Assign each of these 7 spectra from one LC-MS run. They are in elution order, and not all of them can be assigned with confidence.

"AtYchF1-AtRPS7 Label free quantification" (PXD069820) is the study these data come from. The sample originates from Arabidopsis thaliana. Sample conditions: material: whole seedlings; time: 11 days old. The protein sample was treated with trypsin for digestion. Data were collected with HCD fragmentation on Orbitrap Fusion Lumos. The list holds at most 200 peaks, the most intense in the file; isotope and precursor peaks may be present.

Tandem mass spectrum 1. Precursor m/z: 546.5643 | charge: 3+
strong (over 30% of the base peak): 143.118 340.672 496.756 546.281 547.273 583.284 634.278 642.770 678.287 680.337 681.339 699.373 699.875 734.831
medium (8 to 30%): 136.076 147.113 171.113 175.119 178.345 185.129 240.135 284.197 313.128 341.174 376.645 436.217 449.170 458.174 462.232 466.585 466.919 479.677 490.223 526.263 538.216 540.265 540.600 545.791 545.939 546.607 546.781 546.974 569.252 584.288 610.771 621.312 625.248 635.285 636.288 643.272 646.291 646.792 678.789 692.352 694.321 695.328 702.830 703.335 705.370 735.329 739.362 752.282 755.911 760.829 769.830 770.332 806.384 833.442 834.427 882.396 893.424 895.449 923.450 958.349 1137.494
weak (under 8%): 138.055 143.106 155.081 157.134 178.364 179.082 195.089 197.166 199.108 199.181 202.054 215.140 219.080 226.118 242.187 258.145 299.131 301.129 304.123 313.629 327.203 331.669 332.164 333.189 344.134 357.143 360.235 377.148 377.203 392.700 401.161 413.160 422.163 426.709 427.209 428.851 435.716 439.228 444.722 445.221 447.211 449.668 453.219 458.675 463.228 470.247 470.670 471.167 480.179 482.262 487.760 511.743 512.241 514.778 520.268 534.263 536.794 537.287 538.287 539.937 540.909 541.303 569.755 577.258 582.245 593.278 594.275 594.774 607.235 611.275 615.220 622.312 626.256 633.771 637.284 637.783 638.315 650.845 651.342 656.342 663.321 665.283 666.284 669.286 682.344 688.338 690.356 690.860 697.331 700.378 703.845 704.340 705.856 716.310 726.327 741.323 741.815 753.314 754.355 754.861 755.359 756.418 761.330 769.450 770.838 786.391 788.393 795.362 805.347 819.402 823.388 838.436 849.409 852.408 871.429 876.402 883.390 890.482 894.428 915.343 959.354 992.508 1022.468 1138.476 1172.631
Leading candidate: [Carbamyl]-YHGHSMSDPGSTYR
Confidence: likely
Observed mass: 1636.671 Da
Matched peaks:
Imm-Y	136.076
y1	175.119
a1	179.082
b5-H2O++	304.123
b5++	313.128
b5++ isotope	313.629
y6-H2O++	331.669
y6++	340.672
y6++ isotope	341.174
b2	344.134
int SDPG	357.143
b3	401.161
b7-H2O++	413.160
b7++	422.163
y3	439.228
b8-H2O++	470.670
b8-H2O++ isotope	471.167
b8++	479.677
b8++ isotope	480.179
y4	526.263
b4	538.216
y5	583.284
y5 isotope	584.288
b5-H2O	607.235
b5	625.248
b5 isotope	626.256
y6	680.337
y6 isotope	681.339
y6 2nd isotope	682.344
y13++	716.310
y7	795.362
y8	882.396
b8	958.349
b8 isotope	959.354

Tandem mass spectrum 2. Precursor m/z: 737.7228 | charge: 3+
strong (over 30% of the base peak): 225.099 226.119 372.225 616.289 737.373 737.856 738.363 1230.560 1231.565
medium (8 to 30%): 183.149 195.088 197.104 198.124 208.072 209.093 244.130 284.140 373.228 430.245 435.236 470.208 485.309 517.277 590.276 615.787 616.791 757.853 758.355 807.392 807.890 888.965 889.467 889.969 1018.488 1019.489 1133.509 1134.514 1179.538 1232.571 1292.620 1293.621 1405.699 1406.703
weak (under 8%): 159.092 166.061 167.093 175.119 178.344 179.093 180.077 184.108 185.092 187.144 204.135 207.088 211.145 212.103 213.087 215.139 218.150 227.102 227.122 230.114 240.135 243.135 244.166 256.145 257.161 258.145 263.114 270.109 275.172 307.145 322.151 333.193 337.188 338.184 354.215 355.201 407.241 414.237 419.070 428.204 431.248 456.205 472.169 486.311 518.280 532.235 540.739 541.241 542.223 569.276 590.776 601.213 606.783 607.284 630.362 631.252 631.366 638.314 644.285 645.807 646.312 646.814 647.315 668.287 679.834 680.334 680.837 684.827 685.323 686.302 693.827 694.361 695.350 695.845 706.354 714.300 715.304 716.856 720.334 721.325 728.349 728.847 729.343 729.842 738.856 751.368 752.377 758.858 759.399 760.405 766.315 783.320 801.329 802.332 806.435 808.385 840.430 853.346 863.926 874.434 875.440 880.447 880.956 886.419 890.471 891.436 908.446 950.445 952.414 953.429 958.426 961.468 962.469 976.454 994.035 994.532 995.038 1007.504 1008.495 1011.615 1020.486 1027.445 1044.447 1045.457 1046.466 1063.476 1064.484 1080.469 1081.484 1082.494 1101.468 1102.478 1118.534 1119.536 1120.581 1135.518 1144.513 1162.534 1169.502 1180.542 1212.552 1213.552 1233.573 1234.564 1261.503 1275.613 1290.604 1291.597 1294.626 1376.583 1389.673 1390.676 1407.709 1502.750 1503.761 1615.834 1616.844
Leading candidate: SHPIPNTNDSHSVQVIIPQK
Confidence: near certain
Source protein: Guanosine nucleotide diphosphate dissociation inhibitor 2 (GDI2, O24653); Observed mass: 2210.147 Da; Specificity: one end was not made by the enzyme
Matched peaks:
a2	197.104
b2-H2O	207.088
b2	225.099
y2-H2O	257.161
y2-NH3	258.145
y2	275.172
b3	322.151
y3-H2O	354.215
y3-NH3	355.201
y3	372.225
y3 isotope	373.228
a4	407.241
int SVQV	414.237
b4	435.236
y4	485.309
y4 isotope	486.311
int PNTND	542.223
b12++	644.285
b13-H2O++	684.827
b13-H2O++ isotope	685.323
b13++	693.827
b14++	757.853
b14++ isotope	758.355
b14++ 2nd isotope	758.858
b15++	807.392
b15++ isotope	807.890
b15++ 2nd isotope	808.385
b16++	863.926
y16-NH3++	880.447
y16-NH3++ isotope	880.956
y16++	888.965
y16++ isotope	889.467
y16++ 2nd isotope	889.969
y16++ 3rd isotope	890.471
b9	976.454
y18++	994.035
y18++ isotope	994.532
y18++ 2nd isotope	995.038
y9	1011.615
b10	1063.476
b10 isotope	1064.484

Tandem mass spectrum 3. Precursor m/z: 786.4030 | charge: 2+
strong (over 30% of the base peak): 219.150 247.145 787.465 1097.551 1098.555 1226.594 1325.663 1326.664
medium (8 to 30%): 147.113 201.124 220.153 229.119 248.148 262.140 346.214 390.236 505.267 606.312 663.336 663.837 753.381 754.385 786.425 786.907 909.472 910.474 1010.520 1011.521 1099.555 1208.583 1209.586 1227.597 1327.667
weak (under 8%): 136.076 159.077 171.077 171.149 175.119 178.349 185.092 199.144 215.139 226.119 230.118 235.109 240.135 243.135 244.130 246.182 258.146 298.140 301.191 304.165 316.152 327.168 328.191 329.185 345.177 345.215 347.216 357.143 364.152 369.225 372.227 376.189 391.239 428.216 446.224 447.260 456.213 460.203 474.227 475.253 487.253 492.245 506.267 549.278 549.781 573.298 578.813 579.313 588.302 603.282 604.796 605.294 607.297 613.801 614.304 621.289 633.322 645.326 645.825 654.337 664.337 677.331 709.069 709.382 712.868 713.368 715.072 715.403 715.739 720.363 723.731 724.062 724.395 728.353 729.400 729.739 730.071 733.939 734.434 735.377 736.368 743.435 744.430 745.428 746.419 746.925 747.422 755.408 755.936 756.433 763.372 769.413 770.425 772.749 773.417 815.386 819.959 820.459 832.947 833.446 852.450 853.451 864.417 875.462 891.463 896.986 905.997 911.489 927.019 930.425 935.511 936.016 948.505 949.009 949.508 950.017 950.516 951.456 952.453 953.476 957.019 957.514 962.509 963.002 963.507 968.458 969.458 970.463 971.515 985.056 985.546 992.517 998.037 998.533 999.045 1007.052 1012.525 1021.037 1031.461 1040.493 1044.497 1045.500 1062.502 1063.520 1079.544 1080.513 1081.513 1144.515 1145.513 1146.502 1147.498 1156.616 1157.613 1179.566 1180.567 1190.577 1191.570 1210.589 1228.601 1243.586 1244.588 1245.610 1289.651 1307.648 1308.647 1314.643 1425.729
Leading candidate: FVVESTGVFTDKDK
Confidence: near certain
Observed mass: 1570.791 Da; Specificity: one end was not made by the enzyme
Matched peaks:
y1	147.113
int TG	159.077
int VV-CO	171.149
int VV	199.144
int VE-CO	201.124
a2	219.150
a2 isotope	220.153
int VE	229.119
int TGV-H2O	240.135
y2-H2O	244.130
b2	247.145
b2 isotope	248.148
int TGV	258.146
y2	262.140
int VES-H2O	298.140
int GVF	304.165
int VES	316.152
int TDK-H2O	327.168
int TDK	345.177
b3	346.214
b3 isotope	347.216
int FTD	364.152
y3-H2O	372.227
y3	390.236
y3 isotope	391.239
a4	447.260
int TDKD	460.203
b4	475.253
y4-H2O	487.253
int FTDK	492.245
y4	505.267
y4 isotope	506.267
y10++	549.278
y10++ isotope	549.781
y5-H2O	588.302
y11-H2O++	604.796
y11-H2O++ isotope	605.294
y5	606.312
y11++	613.801
y11++ isotope	614.304
b6-H2O	645.326
b6	663.336
b6 isotope	664.337
y13++	712.868
y13++ isotope	713.368
b7	720.363
y6-H2O	735.377
y6	753.381
y6 isotope	754.385
y7	852.450
y7 isotope	853.451
y8-H2O	891.463
y8	909.472
y8 isotope	910.474
y9-H2O	992.517
y9	1010.520
y9 isotope	1011.521
y9 2nd isotope	1012.525
y10-H2O	1079.544
y10	1097.551
y10 isotope	1098.555
y10 2nd isotope	1099.555
y11-H2O	1208.583
y11-H2O isotope	1209.586
y11-H2O 2nd isotope	1210.589
y11	1226.594
y11 isotope	1227.597
y11 2nd isotope	1228.601
y12-H2O	1307.648
y12-H2O isotope	1308.647
y12	1325.663
y12 isotope	1326.664
y12 2nd isotope	1327.667

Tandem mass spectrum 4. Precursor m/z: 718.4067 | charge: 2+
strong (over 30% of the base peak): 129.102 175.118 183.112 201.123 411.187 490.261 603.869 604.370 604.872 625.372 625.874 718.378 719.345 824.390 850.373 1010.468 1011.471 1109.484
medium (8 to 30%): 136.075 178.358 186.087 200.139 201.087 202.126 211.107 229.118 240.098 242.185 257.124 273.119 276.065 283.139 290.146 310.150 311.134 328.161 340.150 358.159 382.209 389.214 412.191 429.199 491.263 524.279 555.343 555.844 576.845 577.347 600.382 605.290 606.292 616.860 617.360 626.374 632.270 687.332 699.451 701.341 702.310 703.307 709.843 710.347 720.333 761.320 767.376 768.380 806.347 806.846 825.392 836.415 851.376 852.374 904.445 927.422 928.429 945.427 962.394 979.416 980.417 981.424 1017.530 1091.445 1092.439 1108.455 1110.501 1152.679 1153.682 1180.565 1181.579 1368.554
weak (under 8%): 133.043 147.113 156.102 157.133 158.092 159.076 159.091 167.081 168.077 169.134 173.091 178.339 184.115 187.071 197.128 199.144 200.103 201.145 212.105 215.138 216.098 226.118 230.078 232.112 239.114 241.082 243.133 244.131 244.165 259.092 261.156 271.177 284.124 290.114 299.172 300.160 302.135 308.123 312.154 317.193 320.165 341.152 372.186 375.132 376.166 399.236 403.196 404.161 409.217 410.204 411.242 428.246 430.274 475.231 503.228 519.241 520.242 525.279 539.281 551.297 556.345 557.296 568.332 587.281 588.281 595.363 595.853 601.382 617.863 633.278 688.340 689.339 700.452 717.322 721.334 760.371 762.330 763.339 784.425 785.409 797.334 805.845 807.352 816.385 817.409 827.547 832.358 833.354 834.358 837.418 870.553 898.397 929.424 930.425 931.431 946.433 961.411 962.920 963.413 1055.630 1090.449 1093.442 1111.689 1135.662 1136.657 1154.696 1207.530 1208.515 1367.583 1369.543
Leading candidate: DAPPGQK[Carbamyl]VGLIAAR
Confidence: long shot
Observed mass: 1434.799 Da
Matched peaks:
y1-NH3	158.092
a2	159.076
y1	175.118
b2	187.071
b3	284.124
y3	317.193
b8-NH3++	410.204
y4	430.274
y11-NH3++	568.332
y11++	576.845
y11++ isotope	577.347
y6	600.382
y6 isotope	601.382
y12-NH3++	616.860
y12-NH3++ isotope	617.360
y12-NH3++ 2nd isotope	617.863
y12++	625.372
y12++ isotope	625.874
y12++ 2nd isotope	626.374
y7	699.451
y7 isotope	700.452
b7-NH3	720.333
b7-NH3 isotope	721.334
y8	870.553
y10	1055.630
y11-NH3	1135.662
y11-NH3 isotope	1136.657
y11	1152.679
y11 isotope	1153.682
y11 2nd isotope	1154.696

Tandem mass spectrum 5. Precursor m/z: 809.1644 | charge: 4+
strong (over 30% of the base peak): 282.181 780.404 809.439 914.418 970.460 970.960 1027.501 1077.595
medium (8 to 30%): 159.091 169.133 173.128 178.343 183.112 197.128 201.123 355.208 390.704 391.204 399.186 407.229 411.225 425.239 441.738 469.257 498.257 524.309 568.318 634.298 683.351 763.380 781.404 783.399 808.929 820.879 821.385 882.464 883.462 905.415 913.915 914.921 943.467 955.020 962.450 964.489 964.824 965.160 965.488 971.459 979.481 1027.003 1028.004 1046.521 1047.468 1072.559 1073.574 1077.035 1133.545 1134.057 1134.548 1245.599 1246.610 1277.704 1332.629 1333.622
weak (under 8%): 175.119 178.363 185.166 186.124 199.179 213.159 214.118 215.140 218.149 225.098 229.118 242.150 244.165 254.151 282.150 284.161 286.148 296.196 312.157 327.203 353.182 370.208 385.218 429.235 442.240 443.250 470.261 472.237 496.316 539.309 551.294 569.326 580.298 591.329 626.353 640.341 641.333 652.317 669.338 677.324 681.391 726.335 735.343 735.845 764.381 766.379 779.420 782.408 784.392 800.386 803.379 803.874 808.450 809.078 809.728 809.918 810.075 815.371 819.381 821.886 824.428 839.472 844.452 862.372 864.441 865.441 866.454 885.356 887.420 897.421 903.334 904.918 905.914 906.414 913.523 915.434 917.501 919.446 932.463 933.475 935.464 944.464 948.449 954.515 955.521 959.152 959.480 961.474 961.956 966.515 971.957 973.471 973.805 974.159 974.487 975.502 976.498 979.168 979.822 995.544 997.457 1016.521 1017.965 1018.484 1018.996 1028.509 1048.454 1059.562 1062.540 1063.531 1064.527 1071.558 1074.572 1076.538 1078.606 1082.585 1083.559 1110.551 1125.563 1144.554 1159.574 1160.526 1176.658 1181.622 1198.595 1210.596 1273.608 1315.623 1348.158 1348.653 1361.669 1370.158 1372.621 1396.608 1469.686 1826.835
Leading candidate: LSVPVSDVK[Carbamyl]NVIIWGNHSSSQYPDVNHAK
Confidence: likely
Observed mass: 3232.628 Da
Matched peaks:
Imm-W	159.091
int VP-CO	169.133
a2	173.128
b2-H2O	183.112
int VI-CO	185.166
int NV-CO	186.124
int VP	197.128
b2	201.123
int VI	213.159
int NV	214.118
y2	218.149
int HS	225.098
b3-H2O	282.181
int SVP	284.161
int VPV	296.196
int PDV	312.157
int NVI	327.203
y3	355.208
int VK[Carbamyl]N	385.218
y7++	390.704
y7++ isotope	391.204
int PVSD	399.186
y4	469.257
y4 isotope	470.261
y8++	472.237
b5	496.316
int PVSDV	498.257
y5-NH3	551.294
y5	568.318
y5 isotope	569.326
b11++	591.329
int PDVNHA	634.298
y6	683.351
y13-H2O++	726.335
y13++	735.343
y13++ isotope	735.845
y7-NH3	763.380
y7-NH3 isotope	764.381
y7	780.404
y7 isotope	781.404
y7 2nd isotope	782.408
y15++	820.879
y15++ isotope	821.385
y15++ 2nd isotope	821.886
y16-H2O++	904.918
y16-NH3++	905.415
y16-NH3++ isotope	905.914
y16-NH3++ 2nd isotope	906.414
y16++	913.915
y16++ isotope	914.418
y16++ 2nd isotope	914.921
y8	943.467
y8 isotope	944.464
y17-NH3++	961.956
y17-NH3++ isotope	962.450
y17++	970.460
y17++ isotope	970.960
y17++ 2nd isotope	971.459
y17++ 3rd isotope	971.957
y18-NH3++	1018.484
y18++	1027.003
y18++ isotope	1027.501
y18++ 2nd isotope	1028.004
y18++ 3rd isotope	1028.509
y19++	1076.538
y19++ isotope	1077.035
b10	1082.585
y20++	1133.545
y21-NH3++	1210.596
y11	1245.599
y11 isotope	1246.610
b12-NH3	1277.704
y12	1332.629
y12 isotope	1333.622
y13	1469.686
y16	1826.835

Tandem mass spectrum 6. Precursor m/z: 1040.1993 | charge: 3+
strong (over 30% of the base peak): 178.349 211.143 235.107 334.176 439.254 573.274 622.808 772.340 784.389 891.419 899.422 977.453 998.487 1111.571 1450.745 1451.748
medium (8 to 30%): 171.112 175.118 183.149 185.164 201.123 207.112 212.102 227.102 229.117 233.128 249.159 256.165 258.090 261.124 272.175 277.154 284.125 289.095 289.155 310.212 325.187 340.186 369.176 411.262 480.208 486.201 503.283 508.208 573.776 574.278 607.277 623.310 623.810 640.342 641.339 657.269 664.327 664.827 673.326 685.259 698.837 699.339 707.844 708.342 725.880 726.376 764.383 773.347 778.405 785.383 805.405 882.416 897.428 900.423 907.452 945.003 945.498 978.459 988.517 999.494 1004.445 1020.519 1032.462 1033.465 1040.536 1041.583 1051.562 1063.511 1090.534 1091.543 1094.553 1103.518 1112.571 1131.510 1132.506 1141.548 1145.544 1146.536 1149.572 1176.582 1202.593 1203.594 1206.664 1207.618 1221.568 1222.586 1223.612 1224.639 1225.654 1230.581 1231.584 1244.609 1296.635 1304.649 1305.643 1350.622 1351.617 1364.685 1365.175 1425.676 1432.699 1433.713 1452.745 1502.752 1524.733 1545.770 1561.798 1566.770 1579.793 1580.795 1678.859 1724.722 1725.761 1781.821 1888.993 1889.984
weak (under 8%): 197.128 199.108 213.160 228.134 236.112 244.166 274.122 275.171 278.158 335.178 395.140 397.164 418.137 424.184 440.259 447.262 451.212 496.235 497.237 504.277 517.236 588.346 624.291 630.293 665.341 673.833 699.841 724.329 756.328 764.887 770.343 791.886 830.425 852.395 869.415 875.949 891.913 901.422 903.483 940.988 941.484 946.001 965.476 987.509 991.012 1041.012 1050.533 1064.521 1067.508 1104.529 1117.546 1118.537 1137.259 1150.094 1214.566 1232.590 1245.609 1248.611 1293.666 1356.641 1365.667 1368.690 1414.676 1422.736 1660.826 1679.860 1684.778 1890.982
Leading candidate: YAVIC[Carbamidomethyl]QEN[Ammonia-loss]GLVPIVEPEILVDGSHDIQK
Confidence: toss-up
Alternatives: YAVIC[Carbamidomethyl]Q[Ammonia-loss]ENGLVPIVEPEILVDGSHDIQK, long shot
The fragments leave the site open.
Observed mass: 3117.576 Da
Matched peaks (top candidate):
a2	207.112
b2	235.107
b2 isotope	236.112
y2	275.171
int LVP	310.212
b3	334.176
b3 isotope	335.178
int PEI	340.186
int C[Carbamidomethyl]QE	418.137
int PIVE	439.254
int PIVE isotope	440.259
b4	447.262
y4	503.283
y5	640.342
y13++	725.880
y13++ isotope	726.376
y7	784.389
y8	899.422
y8 isotope	900.423
y8 2nd isotope	901.422
y17++	945.003
y17++ isotope	945.498
y17++ 2nd isotope	946.001
y9	998.487
y9 isotope	999.494
y10-NH3	1094.553
a10	1103.518
a10 isotope	1104.529
y10	1111.571
y10 isotope	1112.571
b10	1131.510
b10 isotope	1132.506
y11-NH3	1207.618
b11	1230.581
b11 isotope	1231.584
b11 2nd isotope	1232.590
y13	1450.745
y13 isotope	1451.748
y13 2nd isotope	1452.745
y14	1579.793
y14 isotope	1580.795
y15	1678.859
y15 isotope	1679.860
y17	1888.993
y17 isotope	1889.984
y17 2nd isotope	1890.982

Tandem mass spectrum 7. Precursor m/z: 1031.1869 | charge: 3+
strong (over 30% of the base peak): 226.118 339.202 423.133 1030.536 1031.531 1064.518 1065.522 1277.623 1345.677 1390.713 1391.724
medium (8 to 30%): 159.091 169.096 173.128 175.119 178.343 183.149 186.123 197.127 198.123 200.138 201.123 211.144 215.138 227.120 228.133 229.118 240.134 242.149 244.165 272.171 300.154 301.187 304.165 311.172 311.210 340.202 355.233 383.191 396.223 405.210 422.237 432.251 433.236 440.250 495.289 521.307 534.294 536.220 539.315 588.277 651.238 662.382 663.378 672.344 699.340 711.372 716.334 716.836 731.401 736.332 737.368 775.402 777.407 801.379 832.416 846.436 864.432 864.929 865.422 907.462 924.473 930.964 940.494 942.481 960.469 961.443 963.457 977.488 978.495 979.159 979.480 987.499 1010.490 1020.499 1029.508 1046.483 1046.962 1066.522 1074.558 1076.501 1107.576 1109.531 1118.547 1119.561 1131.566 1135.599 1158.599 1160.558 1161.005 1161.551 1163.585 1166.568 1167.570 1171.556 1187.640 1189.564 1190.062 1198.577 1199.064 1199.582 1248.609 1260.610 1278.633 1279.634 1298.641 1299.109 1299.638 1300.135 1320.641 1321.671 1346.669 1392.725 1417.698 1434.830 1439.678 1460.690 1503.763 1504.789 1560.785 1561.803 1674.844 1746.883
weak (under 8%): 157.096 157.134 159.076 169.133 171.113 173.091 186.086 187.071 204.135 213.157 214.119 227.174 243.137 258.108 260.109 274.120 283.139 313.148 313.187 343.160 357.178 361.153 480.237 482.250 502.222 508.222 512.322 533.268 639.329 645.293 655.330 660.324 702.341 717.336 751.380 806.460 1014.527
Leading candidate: GVPQITVC[Carbamidomethyl]FDIDANGILNVSAEDKTTGQK picked at isotope +1
Confidence: near certain
Observed mass: 3090.539 Da (M+1 peak)
Matched peaks:
b2	157.096
int IDA	300.154
int PQI	339.202
int PQI isotope	340.202
int TVC[Carbamidomethyl]	361.153
int C[Carbamidomethyl]FD	423.133
y4	433.236
int PQIT	440.250
y9-H2O++	480.237
b5	495.289
int TVC[Carbamidomethyl]F	508.222
y5	534.294
int PQITV	539.315
y12++	639.329
y6	662.382
y7	777.407
y17-H2O++	864.432
y17-H2O++ isotope	864.929
y18++	930.964
y9-NH3	960.469
y9	977.488
y19-H2O++	978.495
y19++	987.499
y10	1064.518
y10 isotope	1065.522
y10 2nd isotope	1066.522
y21-H2O++	1109.531
y21++	1118.547
y11	1163.585
y22-H2O++	1189.564
y22-H2O++ isotope	1190.062
y22++	1198.577
y12-NH3	1260.610
y12	1277.623
y12 isotope	1278.633
y12 2nd isotope	1279.634
y24++	1298.641
b25-H2O++	1320.641
y13	1390.713
y13 isotope	1391.724
y13 2nd isotope	1392.725
y16	1674.844